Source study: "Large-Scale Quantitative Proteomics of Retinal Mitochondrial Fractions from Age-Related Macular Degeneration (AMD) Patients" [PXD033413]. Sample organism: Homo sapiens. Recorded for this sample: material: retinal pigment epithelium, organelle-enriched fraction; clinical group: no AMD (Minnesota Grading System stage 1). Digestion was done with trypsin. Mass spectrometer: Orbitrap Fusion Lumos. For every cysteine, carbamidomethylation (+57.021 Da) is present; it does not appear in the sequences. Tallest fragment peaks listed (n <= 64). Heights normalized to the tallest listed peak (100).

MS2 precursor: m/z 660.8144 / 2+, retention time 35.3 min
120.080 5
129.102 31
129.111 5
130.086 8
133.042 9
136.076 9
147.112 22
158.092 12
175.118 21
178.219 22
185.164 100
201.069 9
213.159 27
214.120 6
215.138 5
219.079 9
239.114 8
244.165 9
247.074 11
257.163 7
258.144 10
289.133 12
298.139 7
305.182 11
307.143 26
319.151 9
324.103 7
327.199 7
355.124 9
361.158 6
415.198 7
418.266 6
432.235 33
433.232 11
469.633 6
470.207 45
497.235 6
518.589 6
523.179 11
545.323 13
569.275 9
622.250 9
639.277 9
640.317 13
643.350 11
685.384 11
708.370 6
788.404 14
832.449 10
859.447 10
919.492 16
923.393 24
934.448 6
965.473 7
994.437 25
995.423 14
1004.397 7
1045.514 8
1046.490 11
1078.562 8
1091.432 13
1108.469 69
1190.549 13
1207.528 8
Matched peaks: 185.16 a2; 1108.47 y10; 470.21 y3; 129.10 y1-H2O; 213.16 b2; 307.14 y2; 994.44 y9; 923.39 y8; 147.11 y1; 1091.43 y10-NH3; 640.32 y5; 289.13 y2-H2O; 569.28 y4; 355.12 internal AN(-17.03)GE; 133.04 imm. C(cam); 136.08 imm. Y; 1207.53 y11; 130.09 y1-NH3; 324.10 internal YC; 327.20 b3; 214.12 internal VN
Possible peptides:
#1 LVNAN(-17.03)GEAVYCK [70%]
Precursor neutral mass: 1319.614 Da